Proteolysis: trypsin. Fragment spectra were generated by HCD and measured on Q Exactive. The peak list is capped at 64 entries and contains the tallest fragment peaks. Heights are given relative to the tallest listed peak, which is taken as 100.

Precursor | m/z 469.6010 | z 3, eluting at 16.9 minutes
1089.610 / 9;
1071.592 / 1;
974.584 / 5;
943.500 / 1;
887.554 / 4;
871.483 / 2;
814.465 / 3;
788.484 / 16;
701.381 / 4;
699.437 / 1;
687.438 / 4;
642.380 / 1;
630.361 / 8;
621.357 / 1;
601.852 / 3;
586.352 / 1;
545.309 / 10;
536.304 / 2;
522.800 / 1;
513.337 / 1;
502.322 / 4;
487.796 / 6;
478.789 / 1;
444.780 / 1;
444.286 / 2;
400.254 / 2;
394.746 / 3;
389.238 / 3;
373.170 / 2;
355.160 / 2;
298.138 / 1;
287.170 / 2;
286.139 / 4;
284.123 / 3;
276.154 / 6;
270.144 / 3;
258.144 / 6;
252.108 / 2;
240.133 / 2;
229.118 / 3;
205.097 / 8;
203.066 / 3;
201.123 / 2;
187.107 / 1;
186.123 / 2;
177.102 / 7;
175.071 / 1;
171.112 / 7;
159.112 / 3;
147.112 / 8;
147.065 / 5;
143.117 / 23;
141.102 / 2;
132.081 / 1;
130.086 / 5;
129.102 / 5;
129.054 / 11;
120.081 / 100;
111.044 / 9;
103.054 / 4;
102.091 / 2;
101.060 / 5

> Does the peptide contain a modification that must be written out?
Yes (carbamidomethylation on K8).

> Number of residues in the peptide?
The peptide has 12 residues.

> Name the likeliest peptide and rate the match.
FGIDSVTK(+57.02)LIEK
ID confidence: good, 90%
Next best: -

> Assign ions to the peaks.
| m/z | ion |
|---|---|
| 120.081 | Imm-F |
| 143.117 | int GI-CO |
| 788.484 | y6 |
| 545.309 | y9++ |
| 1089.610 | y9 |
| 147.112 | y1 |
| 205.097 | b2 |
| 630.361 | y11++ |
| 177.102 | a2 |
| 171.112 | int GI |
| 487.796 | y8++ |
| 276.154 | y2 |
| 258.144 | y2-H2O |
| 129.102 | y1-H2O |
| 130.086 | y1-NH3 |
| 974.584 | y8 |
| 502.322 | y4 |
| 687.438 | y5 |
| 887.554 | y7 |
| 286.139 | int GID |
| 601.852 | y10++ |
| 229.118 | int ID |
| 394.746 | y6++ |
| 389.238 | y3 |
| 159.112 | int SV-CO |
| 203.066 | int DS |
| 201.123 | int VT |
| 536.304 | y9-H2O++ |
| 287.170 | int TK(+57.02) |
| 400.254 | int TK(+57.02)L |
| 373.170 | int GIDS |
| 175.071 | int DS-CO |
| 513.337 | int TK(+57.02)LI |
| 187.107 | int SV |
| 621.357 | y11-H2O++ |
| 478.789 | y8-H2O++ |
| 1071.592 | y9-H2O |

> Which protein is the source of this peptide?
Large ribosomal subunit protein eL8 (rpl7a, Q54ZD1, Dictyostelium discoideum), residues 157 to 168.